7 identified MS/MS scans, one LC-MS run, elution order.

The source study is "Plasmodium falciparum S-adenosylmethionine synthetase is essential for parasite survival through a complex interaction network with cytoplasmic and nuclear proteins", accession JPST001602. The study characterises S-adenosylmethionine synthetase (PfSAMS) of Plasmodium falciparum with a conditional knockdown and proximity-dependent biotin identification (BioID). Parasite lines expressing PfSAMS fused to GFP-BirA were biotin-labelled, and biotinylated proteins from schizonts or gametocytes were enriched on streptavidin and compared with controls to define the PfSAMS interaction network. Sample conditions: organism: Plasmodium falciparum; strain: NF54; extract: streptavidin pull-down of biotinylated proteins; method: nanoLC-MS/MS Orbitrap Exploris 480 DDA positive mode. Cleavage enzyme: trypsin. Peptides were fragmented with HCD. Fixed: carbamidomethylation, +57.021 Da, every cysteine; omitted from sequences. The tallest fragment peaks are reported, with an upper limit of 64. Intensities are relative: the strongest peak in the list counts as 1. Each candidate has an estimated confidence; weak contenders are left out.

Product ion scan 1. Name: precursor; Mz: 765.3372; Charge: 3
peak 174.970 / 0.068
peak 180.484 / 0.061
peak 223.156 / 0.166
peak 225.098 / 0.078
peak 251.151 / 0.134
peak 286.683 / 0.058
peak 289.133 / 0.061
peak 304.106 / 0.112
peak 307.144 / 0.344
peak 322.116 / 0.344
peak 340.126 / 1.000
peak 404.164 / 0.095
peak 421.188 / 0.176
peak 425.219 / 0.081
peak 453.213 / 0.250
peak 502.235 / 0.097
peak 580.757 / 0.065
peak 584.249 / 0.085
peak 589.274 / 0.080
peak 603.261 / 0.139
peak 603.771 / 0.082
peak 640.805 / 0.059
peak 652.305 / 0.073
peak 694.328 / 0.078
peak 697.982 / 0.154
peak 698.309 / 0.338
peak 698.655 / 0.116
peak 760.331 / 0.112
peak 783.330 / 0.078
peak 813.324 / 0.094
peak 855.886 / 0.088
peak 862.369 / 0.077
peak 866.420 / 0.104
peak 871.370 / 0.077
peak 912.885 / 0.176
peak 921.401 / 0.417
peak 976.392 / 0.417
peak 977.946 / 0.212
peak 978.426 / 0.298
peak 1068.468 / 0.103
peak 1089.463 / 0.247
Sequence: DSHITSAQNNHIYDNYNCK
Confidence: almost certain
Calculated monoisotopic mass: 2292.9818 Da; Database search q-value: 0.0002; Residues the ladder does not order: D1-S2, T5-N10, D14-N15, C18-K19
Assigned peaks: 307.144 -> y2 | 421.188 -> y3 | 584.249 -> y4 | 813.324 -> y6 | 976.392 -> y7 | 1089.463 -> y8 | 921.401 -> y15 2+ | 977.946 -> y16 2+ | 697.982 -> y17 3+ | 340.126 -> b3 | 453.213 -> b4 | 1068.468 -> b10 | 603.261 -> b11 2+ | 855.886 -> b15 2+ | 289.133 -> y2-H2O | 404.164 -> y3-NH3 | 783.330 -> y12-NH3 2+ | 862.369 -> y14-NH3 2+ | 912.885 -> y15-NH3 2+ | 322.116 -> b3-H2O | 694.328 -> b7-H2O | 425.219 -> a4 | 223.156 -> internal HI-CO | 225.098 -> internal SH | 251.151 -> internal HI

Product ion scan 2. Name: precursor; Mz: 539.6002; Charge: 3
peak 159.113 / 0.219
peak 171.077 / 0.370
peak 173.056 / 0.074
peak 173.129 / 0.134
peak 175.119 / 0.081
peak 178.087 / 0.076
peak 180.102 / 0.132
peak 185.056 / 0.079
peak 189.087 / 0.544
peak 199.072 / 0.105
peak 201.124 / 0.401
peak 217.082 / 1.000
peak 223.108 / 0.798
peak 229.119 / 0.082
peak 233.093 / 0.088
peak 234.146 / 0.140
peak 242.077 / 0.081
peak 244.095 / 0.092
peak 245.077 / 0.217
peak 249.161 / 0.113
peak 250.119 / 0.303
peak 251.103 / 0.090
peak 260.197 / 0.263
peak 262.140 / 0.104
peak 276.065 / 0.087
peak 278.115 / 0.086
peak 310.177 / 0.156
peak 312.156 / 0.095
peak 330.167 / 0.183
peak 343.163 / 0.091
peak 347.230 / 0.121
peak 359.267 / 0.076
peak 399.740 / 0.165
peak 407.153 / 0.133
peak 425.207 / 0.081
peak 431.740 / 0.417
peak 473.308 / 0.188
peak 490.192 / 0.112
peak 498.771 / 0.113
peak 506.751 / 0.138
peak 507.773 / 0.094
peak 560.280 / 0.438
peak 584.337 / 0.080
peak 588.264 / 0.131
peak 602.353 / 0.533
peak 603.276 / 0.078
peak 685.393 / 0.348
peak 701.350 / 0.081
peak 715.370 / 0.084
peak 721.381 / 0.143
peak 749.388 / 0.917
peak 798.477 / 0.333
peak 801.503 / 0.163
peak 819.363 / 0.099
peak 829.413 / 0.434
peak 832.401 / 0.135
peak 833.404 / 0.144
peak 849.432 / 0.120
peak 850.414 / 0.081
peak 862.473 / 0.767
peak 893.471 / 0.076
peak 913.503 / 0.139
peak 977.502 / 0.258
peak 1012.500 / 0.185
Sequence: NYVDIYQEETSKK
Confidence: highly likely
Calculated monoisotopic mass: 1615.7730 Da; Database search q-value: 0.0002; Residues the ladder does not order: N1-Y2, V3-I5, E8-K13
Assigned peaks: 721.381 -> y6 | 849.432 -> y7 | 1012.500 -> y8 | 506.751 -> y8 2+ | 278.115 -> b2 | 832.401 -> y7-NH3 | 588.264 -> b5-NH3 | 250.119 -> a2 | 833.404 -> y7-NH3 isotope
Further peaks fit a co-eluting peptide: TDLM(ox)ENVIK (2+, m/z 539.78): 217.082 -> b2 | 260.197 -> y2 | 330.167 -> b3 | 359.267 -> y3 | 473.308 -> y4 | 602.353 -> y5 | 749.388 -> y6 | 819.363 -> b7 | 862.473 -> y7 | 977.502 -> y8

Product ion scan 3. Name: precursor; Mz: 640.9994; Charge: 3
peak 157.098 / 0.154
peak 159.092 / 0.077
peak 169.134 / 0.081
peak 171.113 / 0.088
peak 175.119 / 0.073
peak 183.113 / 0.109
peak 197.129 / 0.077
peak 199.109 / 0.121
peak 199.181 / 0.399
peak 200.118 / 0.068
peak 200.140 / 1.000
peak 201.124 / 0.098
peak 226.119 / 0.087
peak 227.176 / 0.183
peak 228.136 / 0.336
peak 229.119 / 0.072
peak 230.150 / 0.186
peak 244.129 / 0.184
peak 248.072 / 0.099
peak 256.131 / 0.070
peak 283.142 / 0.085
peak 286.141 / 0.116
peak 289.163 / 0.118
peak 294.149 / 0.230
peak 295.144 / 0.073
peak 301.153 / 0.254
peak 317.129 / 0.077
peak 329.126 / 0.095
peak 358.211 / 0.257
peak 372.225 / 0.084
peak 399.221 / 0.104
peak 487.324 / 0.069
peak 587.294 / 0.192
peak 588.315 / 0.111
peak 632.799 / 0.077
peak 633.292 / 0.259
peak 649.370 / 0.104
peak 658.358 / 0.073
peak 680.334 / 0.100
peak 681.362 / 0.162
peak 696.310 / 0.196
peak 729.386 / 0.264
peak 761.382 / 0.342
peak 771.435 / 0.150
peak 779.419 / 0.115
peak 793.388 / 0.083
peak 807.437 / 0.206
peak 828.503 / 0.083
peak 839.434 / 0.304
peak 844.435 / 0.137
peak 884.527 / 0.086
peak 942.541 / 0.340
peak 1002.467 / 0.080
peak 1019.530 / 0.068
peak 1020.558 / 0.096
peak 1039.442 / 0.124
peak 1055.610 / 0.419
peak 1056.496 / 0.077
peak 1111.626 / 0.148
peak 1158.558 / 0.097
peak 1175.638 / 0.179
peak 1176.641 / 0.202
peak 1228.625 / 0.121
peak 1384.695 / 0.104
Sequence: SGVGVCSVGVMRPDLIM(ox)K
Confidence: highly likely
Calculated monoisotopic mass: 1919.9631 Da; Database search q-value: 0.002; Residues the ladder does not order: S1-V3, S7-V8, G9-V10, M11-I16, M17-K18
Assigned peaks: 294.149 -> y2 | 1019.530 -> y8 | 1175.638 -> y10 | 588.315 -> y10 2+ | 681.362 -> y12 2+ | 761.382 -> y13 2+ | 839.434 -> y15 2+ | 244.129 -> b3 | 301.153 -> b4 | 230.150 -> y2-CH4SO | 1111.626 -> y10-CH4SO | 649.370 -> y12-CH4SO 2+ | 729.386 -> y13-CH4SO 2+ | 226.119 -> b3-H2O | 283.142 -> b4-H2O | 1176.641 -> y10 isotope

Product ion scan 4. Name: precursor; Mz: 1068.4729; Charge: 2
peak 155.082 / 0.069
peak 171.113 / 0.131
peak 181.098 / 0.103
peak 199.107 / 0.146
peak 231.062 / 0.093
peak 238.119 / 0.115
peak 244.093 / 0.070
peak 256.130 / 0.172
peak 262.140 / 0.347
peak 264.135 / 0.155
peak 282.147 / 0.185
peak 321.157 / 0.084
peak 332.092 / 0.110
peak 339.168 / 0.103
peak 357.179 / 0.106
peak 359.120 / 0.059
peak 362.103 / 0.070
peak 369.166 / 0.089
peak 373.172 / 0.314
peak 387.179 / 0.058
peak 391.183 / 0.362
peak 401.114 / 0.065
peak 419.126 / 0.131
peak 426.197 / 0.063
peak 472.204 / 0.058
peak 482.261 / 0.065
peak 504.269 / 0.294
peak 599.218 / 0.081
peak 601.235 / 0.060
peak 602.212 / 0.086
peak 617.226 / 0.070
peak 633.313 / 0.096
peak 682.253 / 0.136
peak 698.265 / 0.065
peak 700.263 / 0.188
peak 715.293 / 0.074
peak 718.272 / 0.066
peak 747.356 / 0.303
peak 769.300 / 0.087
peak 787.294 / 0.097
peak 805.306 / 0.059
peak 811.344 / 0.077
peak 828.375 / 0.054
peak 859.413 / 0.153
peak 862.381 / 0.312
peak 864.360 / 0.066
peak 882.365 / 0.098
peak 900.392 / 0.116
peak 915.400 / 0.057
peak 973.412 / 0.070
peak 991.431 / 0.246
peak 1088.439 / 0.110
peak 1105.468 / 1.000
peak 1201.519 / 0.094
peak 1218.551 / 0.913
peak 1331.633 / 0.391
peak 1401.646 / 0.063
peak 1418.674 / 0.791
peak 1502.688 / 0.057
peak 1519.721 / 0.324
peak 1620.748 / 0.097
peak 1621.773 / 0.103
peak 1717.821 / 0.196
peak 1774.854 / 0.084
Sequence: DDMGPTTSLLNEDNEIEDK
Confidence: almost certain
Calculated monoisotopic mass: 2134.9212 Da; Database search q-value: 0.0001; Residues the ladder does not order: D18-K19
Assigned peaks: 262.140 -> y2 | 391.183 -> y3 | 504.269 -> y4 | 633.313 -> y5 | 747.356 -> y6 | 862.381 -> y7 | 991.431 -> y8 | 1105.468 -> y9 | 1218.551 -> y10 | 1331.633 -> y11 | 1418.674 -> y12 | 1519.721 -> y13 | 1620.748 -> y14 | 1717.821 -> y15 | 859.413 -> y15 2+ | 1774.854 -> y16 | 231.062 -> b2 | 362.103 -> b3 | 419.126 -> b4 | 617.226 -> b6 | 718.272 -> b7 | 805.306 -> b8 | 373.172 -> y3-H2O | 973.412 -> y8-H2O | 1088.439 -> y9-NH3 | 1201.519 -> y10-NH3 | 1401.646 -> y12-NH3 | 1502.688 -> y13-NH3 | 401.114 -> b4-H2O | 599.218 -> b6-H2O | 700.263 -> b7-H2O | 787.294 -> b8-H2O | 900.392 -> b9-H2O | 155.082 -> internal GP | 171.113 -> internal PT-CO | 181.098 -> internal PT-H2O | 199.107 -> internal PT | 238.119 -> internal GPT-H2O | 244.093 -> internal NE | 256.130 -> internal GPT | 339.168 -> internal LNE-H2O | 357.179 -> internal LNE | 359.120 -> internal NED | 472.204 -> internal LNED

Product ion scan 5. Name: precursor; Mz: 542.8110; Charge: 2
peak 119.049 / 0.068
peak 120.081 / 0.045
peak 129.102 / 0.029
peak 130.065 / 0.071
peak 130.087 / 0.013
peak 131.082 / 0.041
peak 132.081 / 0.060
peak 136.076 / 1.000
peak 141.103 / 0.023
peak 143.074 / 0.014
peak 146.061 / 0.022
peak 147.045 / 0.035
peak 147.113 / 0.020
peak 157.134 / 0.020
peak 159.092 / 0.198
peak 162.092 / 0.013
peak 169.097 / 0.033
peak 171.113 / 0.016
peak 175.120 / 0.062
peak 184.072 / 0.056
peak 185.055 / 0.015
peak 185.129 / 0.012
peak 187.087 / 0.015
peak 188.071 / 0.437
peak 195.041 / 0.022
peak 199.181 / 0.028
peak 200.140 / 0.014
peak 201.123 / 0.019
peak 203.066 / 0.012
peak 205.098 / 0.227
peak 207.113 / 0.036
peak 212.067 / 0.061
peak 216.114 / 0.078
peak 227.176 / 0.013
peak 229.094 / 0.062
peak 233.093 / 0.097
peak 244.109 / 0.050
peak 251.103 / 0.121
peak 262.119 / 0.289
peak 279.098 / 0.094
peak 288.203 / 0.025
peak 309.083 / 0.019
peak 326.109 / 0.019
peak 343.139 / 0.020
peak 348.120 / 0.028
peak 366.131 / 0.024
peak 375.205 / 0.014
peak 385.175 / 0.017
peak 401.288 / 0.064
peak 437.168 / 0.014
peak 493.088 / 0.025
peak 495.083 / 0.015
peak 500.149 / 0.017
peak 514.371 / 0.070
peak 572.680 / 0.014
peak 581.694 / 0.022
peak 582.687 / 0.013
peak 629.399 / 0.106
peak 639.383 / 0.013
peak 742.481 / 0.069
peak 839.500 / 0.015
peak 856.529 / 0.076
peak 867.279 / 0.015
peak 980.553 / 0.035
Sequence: NNNLDILIR
Confidence: almost certain
Calculated monoisotopic mass: 1083.6037 Da; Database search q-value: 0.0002; Residues the ladder does not order: none
Assigned peaks: 175.120 -> y1 | 288.203 -> y2 | 401.288 -> y3 | 514.371 -> y4 | 629.399 -> y5 | 742.481 -> y6 | 856.529 -> y7 | 229.094 -> b2 | 343.139 -> b3 | 839.500 -> y7-NH3 | 212.067 -> b2-NH3 | 326.109 -> b3-NH3

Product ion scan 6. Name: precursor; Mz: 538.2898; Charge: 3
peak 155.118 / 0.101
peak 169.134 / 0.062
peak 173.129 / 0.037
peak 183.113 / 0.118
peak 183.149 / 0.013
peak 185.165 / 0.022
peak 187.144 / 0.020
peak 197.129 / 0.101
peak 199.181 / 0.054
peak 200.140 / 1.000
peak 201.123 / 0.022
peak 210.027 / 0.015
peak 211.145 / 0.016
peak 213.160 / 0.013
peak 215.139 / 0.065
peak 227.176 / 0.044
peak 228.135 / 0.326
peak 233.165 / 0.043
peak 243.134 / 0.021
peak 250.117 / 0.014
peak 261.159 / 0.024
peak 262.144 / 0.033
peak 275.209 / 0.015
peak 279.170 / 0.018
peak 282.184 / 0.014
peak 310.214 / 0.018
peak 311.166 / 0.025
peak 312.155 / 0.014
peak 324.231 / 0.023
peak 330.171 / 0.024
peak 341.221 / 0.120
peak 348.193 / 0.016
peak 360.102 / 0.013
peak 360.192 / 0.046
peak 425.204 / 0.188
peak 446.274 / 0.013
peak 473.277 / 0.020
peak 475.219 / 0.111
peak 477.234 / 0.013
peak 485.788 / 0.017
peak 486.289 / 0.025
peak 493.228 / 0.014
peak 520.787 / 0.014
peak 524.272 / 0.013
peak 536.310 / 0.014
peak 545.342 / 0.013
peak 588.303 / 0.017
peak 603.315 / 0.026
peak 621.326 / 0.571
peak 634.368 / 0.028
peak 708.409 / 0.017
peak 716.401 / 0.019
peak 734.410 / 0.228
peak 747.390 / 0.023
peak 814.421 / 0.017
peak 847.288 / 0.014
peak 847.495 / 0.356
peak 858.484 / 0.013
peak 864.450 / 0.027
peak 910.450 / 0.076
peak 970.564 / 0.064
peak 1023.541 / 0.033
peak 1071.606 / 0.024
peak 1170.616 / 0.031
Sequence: IESLFIYDEDIKK
Confidence: highly likely
Calculated monoisotopic mass: 1611.8396 Da; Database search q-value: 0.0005; Residues the ladder does not order: I1-E2, D8-I11
Assigned peaks: 275.209 -> y2 | 747.390 -> y6 | 910.450 -> y7 | 1023.541 -> y8 | 1170.616 -> y9 | 243.134 -> b2 | 330.171 -> b3 | 486.289 -> y4-NH3 | 312.155 -> b3-H2O | 215.139 -> a2
Further peaks fit a co-eluting peptide: NIILPVYDK (2+, m/z 537.82): 228.135 -> b2 | 341.221 -> b3 | 425.204 -> y3 | 524.272 -> y4 | 621.326 -> y5 | 734.410 -> y6 | 847.495 -> y7

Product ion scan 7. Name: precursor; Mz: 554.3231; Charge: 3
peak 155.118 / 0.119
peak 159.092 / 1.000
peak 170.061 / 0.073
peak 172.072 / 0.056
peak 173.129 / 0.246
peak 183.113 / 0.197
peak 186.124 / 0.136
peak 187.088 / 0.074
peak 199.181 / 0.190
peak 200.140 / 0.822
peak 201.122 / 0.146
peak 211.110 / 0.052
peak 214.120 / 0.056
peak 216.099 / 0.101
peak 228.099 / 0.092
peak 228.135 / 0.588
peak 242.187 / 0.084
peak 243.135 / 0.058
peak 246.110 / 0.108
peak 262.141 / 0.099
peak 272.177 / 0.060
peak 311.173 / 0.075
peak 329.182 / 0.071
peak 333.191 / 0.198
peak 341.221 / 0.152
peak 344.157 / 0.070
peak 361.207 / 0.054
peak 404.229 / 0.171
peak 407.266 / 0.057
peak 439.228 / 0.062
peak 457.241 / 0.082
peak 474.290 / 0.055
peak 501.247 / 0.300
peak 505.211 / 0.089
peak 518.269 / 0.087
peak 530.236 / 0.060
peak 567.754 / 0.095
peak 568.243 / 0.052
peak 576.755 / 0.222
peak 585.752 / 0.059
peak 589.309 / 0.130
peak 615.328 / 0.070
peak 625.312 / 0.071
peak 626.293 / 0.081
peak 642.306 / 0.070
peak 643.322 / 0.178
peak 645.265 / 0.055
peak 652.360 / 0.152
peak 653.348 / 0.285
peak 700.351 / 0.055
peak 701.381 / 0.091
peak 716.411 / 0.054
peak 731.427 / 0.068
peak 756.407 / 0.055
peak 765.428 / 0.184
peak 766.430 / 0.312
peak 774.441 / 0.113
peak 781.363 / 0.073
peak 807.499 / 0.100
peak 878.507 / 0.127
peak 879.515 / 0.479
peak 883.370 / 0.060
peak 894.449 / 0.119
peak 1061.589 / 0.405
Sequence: LSSALKPTFLELVDK
Confidence: almost certain
Calculated monoisotopic mass: 1659.9447 Da; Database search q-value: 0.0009; Residues the ladder does not order: S3-K6, P7-F9, L10-E11, D14-K15
Assigned peaks: 262.141 -> y2 | 361.207 -> y3 | 474.290 -> y4 | 716.411 -> y6 | 1061.589 -> y9 | 774.441 -> y14 2+ | 201.122 -> b2 | 765.428 -> y14-H2O 2+ | 183.113 -> b2-H2O | 173.129 -> a2